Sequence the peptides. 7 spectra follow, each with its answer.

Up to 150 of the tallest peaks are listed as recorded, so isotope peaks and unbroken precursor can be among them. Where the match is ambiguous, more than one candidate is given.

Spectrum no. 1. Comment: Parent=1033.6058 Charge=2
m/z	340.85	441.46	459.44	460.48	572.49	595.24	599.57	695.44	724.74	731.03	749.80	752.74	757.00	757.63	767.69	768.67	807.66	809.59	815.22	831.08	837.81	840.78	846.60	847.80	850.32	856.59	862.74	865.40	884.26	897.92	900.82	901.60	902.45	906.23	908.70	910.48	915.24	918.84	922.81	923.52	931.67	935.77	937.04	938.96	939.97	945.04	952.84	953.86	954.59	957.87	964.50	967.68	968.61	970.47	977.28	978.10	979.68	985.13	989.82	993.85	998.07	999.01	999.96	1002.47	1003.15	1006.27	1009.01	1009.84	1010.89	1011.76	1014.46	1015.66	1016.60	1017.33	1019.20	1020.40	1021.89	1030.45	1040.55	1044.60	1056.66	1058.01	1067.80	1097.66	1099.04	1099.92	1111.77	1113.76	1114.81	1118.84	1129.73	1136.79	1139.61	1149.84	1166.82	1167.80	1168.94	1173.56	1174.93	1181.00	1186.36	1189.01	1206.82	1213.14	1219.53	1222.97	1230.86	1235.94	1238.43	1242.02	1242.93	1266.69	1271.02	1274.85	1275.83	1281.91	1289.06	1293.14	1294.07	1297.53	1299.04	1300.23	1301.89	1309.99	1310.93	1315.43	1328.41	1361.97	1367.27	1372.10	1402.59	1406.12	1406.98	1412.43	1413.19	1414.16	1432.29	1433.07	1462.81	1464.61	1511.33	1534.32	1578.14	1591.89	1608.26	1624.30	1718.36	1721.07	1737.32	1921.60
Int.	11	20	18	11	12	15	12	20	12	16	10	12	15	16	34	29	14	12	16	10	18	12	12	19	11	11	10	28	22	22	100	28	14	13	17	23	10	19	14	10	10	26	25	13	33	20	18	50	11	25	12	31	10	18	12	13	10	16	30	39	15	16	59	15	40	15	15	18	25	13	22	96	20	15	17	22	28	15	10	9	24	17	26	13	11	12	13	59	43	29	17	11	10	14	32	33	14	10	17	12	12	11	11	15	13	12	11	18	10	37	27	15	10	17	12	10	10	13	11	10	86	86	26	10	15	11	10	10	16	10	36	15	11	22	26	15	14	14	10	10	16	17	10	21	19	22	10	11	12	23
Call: AGQSVLVLGGAGGVGSLAIQLAK
Match confidence: near certain, 99%
Close rivals: none
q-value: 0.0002
Annotation: 441.46 = y(4)-H2O; 459.44 = y(4); 572.49 = y(5); 807.66 = b(9)-H2O; 900.82 = y(9); 935.77 = b(11)-H2O; 953.86 = b(11); 993.85 = b(12)-NH3; 999.96 = y(10); 1010.89 = b(12); 1011.76 = b(12) isotope; 1067.80 = b(13); 1113.76 = y(12); 1114.81 = y(12) isotope; 1149.84 = b(14)-NH3; 1166.82 = b(14); 1206.82 = b(15)-NH3; 1242.02 = y(14); 1242.93 = y(14) isotope; 1299.04 = y(15); 1300.23 = y(15) isotope; 1310.93 = b(16); 1406.12 = b(17)-H2O; 1511.33 = y(17); 1608.26 = b(19); 1624.30 = y(18)

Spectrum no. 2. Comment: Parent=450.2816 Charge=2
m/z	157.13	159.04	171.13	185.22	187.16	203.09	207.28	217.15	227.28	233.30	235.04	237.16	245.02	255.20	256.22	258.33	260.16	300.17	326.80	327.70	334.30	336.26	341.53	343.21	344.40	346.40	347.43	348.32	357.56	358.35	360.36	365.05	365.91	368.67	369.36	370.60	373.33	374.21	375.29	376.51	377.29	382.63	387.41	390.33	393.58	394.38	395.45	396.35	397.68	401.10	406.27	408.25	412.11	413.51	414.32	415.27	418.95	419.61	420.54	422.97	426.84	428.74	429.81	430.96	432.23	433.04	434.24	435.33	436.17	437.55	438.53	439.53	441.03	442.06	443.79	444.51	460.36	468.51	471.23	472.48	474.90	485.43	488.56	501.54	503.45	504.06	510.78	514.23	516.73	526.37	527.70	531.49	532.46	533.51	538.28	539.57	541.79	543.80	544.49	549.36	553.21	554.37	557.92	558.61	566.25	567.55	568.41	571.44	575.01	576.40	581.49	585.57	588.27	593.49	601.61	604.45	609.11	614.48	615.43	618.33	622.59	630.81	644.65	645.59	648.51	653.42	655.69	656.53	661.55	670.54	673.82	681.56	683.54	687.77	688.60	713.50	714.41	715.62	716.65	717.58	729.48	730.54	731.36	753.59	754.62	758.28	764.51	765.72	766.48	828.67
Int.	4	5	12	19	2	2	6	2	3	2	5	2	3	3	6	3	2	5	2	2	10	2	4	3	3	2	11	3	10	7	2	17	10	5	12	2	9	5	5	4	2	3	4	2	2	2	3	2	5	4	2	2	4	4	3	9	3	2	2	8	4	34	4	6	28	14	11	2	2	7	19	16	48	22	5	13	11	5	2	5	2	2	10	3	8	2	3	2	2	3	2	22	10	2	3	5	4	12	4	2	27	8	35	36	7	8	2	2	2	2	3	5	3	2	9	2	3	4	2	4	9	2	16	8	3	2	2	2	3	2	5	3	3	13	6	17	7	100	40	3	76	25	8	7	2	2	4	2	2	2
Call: ALALALAEK
Match confidence: near certain, 99%
Close rivals: none
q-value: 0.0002
Annotation: 185.22 = b(2); 256.22 = b(3); 347.43 = y(3); 369.36 = b(4); 441.03 = precursor-H2O^2; 460.36 = y(4); 531.49 = y(5); 532.46 = y(5) isotope; 644.65 = y(6); 645.59 = y(6) isotope; 715.62 = y(7); 716.65 = y(7) isotope; 753.59 = b(8); 754.62 = b(8) isotope; 828.67 = y(8)

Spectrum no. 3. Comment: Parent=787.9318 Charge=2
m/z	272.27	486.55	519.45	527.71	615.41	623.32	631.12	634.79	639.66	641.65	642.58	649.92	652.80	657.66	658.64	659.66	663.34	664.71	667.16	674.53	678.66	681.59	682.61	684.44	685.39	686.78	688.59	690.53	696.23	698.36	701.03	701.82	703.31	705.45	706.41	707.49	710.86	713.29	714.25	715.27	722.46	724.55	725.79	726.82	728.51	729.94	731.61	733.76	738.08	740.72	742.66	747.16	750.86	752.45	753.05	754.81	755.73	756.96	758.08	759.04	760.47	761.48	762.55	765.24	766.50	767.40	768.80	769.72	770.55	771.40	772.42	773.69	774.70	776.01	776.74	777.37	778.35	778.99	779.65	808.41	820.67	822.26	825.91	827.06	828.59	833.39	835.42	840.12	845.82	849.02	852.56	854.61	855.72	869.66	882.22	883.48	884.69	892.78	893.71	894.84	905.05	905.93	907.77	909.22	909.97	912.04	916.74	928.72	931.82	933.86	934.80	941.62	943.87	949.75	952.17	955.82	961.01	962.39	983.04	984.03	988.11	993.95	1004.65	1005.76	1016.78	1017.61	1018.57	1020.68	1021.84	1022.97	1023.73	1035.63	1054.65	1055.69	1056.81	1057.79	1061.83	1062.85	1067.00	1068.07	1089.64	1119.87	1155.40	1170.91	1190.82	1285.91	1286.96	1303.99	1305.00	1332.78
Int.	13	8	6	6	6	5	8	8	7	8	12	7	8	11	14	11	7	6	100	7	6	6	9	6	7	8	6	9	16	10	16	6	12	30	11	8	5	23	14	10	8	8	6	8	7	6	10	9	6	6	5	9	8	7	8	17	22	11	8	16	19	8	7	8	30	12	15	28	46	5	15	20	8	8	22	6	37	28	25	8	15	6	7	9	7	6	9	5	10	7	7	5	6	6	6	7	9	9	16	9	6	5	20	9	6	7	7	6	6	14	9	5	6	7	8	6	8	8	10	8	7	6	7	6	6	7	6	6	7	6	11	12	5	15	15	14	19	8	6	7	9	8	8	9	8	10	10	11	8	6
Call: VLSDVQLNGYTIPR
Match confidence: very likely, 90%
Close rivals: none
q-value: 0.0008
Annotation: 272.27 = y(2); 642.58 = b(6); 688.59 = y(6)-H2O; 755.73 = b(7); 778.99 = precursor-H2O^2; 820.67 = y(7); 852.56 = b(8)-NH3; 869.66 = b(8); 933.86 = y(8); 934.80 = y(8) isotope; 1061.83 = y(9); 1062.85 = y(9) isotope; 1089.64 = b(10); 1190.82 = b(11); 1285.91 = b(12)-H2O; 1286.96 = b(12)-H2O isotope; 1303.99 = b(12); 1305.00 = b(12) isotope

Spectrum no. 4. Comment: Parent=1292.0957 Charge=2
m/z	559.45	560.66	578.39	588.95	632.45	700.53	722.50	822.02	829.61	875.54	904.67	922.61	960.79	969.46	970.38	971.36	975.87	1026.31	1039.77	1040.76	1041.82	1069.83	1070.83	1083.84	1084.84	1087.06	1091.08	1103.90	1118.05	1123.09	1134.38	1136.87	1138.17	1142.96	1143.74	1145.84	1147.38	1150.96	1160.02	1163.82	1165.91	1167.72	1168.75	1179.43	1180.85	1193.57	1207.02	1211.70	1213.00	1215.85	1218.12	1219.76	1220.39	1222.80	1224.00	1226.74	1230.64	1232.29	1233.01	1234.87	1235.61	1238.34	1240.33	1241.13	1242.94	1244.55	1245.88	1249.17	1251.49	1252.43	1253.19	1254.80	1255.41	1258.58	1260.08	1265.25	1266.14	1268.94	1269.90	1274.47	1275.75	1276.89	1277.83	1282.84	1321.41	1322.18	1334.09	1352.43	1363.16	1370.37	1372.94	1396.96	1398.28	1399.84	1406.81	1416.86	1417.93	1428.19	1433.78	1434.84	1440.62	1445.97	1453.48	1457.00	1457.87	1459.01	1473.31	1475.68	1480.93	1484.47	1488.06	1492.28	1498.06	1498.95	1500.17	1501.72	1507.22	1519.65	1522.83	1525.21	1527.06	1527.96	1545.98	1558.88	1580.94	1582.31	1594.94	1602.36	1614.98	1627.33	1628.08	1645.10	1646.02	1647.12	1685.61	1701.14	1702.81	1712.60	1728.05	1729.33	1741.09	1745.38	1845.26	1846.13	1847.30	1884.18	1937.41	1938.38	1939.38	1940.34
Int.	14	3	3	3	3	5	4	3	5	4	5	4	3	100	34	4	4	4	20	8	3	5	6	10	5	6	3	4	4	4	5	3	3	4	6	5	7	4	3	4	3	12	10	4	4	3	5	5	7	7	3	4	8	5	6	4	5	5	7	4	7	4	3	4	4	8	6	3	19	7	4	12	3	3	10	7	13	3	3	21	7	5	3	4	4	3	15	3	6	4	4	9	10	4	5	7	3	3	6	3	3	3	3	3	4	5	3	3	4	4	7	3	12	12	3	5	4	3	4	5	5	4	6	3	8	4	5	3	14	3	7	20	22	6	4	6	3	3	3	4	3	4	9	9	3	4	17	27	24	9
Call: QGLNYYSIFTNDQPIESYM[Oxidation]AGR
Match confidence: very likely, 90%
Close rivals: none
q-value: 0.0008 | Protein match: Cupin type-1 domain-containing protein (SELMODRAFT_159799, D8SZZ4)
Annotation: 559.45 = b(5)-NH3; 700.53 = y(6); 829.61 = y(7); 1039.77 = y(9); 1040.76 = y(9) isotope; 1069.83 = b(9)-NH3; 1167.72 = y(10); 1168.75 = y(10) isotope; 1282.84 = y(11); 1396.96 = y(12); 1416.86 = b(12); 1417.93 = b(12) isotope; 1498.06 = y(13); 1498.95 = y(13) isotope; 1527.06 = b(13)-H2O; 1645.10 = y(14); 1646.02 = y(14) isotope; 1741.09 = y(15)-NH3; 1845.26 = y(16); 1846.13 = y(16) isotope; 1884.18 = b(16)

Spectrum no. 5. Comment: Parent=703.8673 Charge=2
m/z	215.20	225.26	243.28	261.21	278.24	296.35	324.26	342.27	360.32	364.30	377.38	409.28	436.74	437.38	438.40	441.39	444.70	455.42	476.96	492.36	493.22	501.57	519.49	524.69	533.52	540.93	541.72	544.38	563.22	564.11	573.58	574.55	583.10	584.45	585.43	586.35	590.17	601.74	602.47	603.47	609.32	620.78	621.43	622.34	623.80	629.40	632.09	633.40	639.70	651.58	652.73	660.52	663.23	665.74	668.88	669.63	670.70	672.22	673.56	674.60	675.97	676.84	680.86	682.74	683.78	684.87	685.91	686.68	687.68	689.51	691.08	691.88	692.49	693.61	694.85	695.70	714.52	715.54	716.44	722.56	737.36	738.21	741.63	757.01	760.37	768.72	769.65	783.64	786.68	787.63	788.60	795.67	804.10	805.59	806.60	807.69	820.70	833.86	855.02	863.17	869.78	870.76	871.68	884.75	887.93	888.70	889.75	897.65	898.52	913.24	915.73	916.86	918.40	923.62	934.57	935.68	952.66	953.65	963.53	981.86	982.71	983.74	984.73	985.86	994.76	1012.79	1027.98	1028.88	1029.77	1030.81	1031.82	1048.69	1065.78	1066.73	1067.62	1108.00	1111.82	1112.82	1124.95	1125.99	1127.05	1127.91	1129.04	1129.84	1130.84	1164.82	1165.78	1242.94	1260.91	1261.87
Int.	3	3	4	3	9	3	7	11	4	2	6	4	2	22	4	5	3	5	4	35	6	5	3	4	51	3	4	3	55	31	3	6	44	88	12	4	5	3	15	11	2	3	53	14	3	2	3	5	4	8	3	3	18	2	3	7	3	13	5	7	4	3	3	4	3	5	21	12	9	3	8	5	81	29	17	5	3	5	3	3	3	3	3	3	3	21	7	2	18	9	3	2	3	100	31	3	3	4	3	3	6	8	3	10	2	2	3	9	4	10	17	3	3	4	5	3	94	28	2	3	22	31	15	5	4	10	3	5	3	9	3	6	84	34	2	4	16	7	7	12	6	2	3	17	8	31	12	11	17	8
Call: ELVLM[Oxidation]LAEDVMK
Match confidence: near certain, 99%
Close rivals: none
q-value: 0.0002
Annotation: 225.26 = b(2)-H2O; 243.28 = b(2); 278.24 = y(2); 342.27 = b(3); 377.38 = y(3); 437.38 = b(4)-H2O; 438.40 = b(4)-H2O isotope; 455.42 = b(4); 492.36 = y(4); 493.22 = y(4) isotope; 533.52 = y(9)^2; 574.55 = a(5); 583.10 = y(10)^2; 584.45 = b(5)-H2O; 585.43 = b(5)-H2O isotope; 602.47 = b(5); 621.43 = y(5); 622.34 = y(5) isotope; 692.49 = y(6); 693.61 = y(6) isotope; 715.54 = b(6); 716.44 = b(6) isotope; 768.72 = b(7)-H2O; 769.65 = b(7)-H2O isotope; 786.68 = b(7); 805.59 = y(7); 806.60 = y(7) isotope; 897.65 = b(8)-H2O; 898.52 = b(8)-H2O isotope; 915.73 = b(8); 916.86 = b(8) isotope; 952.66 = y(8); 953.65 = y(8) isotope; 1012.79 = b(9)-H2O; 1030.81 = b(9); 1031.82 = b(9) isotope; 1048.69 = y(9)-NH3; 1065.78 = y(9); 1066.73 = y(9) isotope; 1111.82 = b(10)-H2O; 1112.82 = b(10)-H2O isotope; 1129.84 = b(10); 1130.84 = b(10) isotope; 1164.82 = y(10); 1165.78 = y(10) isotope; 1260.91 = b(11); 1261.87 = b(11) isotope

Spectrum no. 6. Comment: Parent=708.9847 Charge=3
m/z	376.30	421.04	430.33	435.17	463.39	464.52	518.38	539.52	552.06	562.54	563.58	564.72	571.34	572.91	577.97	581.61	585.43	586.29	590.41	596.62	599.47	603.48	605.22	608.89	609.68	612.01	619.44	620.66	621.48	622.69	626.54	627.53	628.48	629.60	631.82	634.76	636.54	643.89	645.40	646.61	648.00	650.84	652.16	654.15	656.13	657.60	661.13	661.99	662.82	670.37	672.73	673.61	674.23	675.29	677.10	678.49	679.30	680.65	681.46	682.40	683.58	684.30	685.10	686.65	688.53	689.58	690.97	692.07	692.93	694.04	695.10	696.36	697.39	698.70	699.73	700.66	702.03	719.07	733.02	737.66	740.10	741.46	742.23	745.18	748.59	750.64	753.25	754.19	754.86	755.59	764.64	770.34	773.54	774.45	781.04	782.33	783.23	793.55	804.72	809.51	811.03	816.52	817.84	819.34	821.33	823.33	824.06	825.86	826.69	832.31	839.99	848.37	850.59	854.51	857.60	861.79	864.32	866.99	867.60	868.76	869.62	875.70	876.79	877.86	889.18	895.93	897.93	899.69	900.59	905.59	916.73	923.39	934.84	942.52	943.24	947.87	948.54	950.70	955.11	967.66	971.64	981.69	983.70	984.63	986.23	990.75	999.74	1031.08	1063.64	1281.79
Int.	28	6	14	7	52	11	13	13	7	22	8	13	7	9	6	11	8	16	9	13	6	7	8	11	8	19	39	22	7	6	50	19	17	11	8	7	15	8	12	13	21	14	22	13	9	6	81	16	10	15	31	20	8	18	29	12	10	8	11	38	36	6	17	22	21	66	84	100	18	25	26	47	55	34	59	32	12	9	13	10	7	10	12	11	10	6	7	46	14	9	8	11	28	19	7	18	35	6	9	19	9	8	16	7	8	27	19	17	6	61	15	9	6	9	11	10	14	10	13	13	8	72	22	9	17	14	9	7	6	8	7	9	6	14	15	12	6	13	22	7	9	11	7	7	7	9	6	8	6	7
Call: AFEEGEREDQEVSGVSGSGR
Match confidence: near certain, 98%
Close rivals: none
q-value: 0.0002
Annotation: 376.30 = y(4); 463.39 = y(5); 464.52 = y(5) isotope; 562.54 = y(6); 563.58 = y(6) isotope; 596.62 = b(10)^2; 619.44 = y(7); 654.15 = y(13)^2; 661.13 = b(11)^2; 754.19 = b(13)^2; 819.34 = b(7); 832.31 = b(15)^2; 875.70 = b(16)^2; 948.54 = b(8); 1063.64 = b(9)

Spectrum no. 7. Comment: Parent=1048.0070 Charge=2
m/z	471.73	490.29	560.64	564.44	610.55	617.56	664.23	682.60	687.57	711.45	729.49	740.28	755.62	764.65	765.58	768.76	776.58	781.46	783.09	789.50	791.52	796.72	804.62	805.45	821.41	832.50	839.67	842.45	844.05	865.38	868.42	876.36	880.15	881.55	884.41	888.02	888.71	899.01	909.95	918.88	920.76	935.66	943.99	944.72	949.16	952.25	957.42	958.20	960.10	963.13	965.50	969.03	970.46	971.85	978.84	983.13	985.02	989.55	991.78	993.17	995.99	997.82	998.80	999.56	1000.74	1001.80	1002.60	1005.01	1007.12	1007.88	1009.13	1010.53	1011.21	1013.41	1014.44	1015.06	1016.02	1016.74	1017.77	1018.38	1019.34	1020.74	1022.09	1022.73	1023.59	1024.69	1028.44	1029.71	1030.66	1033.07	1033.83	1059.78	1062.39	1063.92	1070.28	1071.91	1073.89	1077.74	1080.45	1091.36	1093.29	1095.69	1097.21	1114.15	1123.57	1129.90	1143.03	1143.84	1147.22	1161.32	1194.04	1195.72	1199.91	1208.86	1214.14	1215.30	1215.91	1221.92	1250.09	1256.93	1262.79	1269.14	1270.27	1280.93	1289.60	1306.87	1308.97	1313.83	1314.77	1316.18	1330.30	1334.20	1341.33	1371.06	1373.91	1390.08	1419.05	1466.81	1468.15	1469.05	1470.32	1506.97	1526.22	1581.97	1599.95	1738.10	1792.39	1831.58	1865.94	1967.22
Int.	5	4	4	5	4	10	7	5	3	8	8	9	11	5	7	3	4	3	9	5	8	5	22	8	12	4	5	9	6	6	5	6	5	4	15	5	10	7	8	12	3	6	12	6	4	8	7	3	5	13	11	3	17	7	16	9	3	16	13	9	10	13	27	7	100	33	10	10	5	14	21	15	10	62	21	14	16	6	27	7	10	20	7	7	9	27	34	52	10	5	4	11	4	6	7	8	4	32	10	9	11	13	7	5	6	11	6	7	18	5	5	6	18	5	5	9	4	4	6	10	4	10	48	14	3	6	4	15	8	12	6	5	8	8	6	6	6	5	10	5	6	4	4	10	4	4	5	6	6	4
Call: AVIDDGGPGGGGAAPNGGDAGLATK
Match confidence: very likely, 90%
Close rivals: none
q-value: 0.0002
Annotation: 560.64 = y(6); 610.55 = b(7)-H2O; 764.65 = b(9)-H2O; 789.50 = y(9); 821.41 = b(10)-H2O; 839.67 = b(10); 935.66 = b(12)-H2O; 963.13 = y(23)^2; 1000.74 = y(11); 1001.80 = y(11) isotope; 1024.69 = b(13); 1071.91 = y(12); 1077.74 = b(14)-H2O; 1095.69 = b(14); 1199.91 = y(14); 1256.93 = y(15); 1306.87 = b(16); 1313.83 = y(16); 1314.77 = y(16) isotope; 1468.15 = y(18); 1469.05 = y(18) isotope; 1506.97 = y(19)-H2O; 1581.97 = y(20)

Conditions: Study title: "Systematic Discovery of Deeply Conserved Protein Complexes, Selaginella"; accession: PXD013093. The sample material stems from Selaginella moellendorffii. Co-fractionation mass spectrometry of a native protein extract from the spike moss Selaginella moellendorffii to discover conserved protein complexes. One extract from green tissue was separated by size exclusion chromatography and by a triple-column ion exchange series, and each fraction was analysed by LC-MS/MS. Digestion of the proteins employed trypsin. The instrument used was Orbitrap Fusion Lumos. Fragment masses are of low resolution, good to about 0.5 m/z.